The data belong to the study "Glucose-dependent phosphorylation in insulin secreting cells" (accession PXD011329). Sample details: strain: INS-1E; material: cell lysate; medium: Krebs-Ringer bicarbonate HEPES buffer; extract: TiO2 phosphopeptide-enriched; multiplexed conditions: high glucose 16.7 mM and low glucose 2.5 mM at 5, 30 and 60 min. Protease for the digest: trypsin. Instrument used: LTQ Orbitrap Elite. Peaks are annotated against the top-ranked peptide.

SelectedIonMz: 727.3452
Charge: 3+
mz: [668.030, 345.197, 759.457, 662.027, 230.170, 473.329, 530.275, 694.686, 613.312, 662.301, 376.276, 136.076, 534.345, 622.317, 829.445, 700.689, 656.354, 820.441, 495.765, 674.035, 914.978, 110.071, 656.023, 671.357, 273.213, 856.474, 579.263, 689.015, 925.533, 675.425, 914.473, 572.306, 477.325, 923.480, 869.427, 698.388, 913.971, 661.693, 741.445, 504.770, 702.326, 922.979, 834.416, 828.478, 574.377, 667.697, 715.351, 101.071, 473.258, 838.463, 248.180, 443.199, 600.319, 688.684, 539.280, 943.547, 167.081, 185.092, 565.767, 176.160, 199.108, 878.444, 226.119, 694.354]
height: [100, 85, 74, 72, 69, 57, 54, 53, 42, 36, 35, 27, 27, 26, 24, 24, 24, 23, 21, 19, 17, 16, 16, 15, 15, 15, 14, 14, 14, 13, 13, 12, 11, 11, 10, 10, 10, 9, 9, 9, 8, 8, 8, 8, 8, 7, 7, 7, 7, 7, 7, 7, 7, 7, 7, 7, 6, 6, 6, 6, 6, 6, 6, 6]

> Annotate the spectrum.
101.071: imm(Q); 136.076: imm(Y); 230.170: tag ion; 345.197: b1; 376.276: y1; 477.325: y2; 495.765: b7²⁺; 530.275: b8-H3PO4²⁺; 534.345: y3; 579.263: b8²⁺; 600.319: b4; 662.301: b10-H3PO4²⁺; 671.357: b5; 694.686: parent-H3PO4³⁺; 741.445: y5-H2O; 759.457: y5; 828.478: y6-H3PO4; 834.416: b6; 869.427: y14-H3PO4²⁺; 925.533: y7-H3PO4

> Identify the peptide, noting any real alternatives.
[TMT6plex]-DPTGAYRS[Phospho]PS[Phospho]PQGTK[TMT6plex]
P(correct): 0.99

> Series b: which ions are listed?
b1, b4, b5, b6, b7 and b8.

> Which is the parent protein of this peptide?
Proline rich 12 (Prr12, A0A0G2K5M6), residues 903 to 917.

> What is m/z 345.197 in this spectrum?
The identity of the m/z 345.197 peak is b1: the first residue (D), charge 1+.

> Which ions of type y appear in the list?
y1, y2, y3 and y5.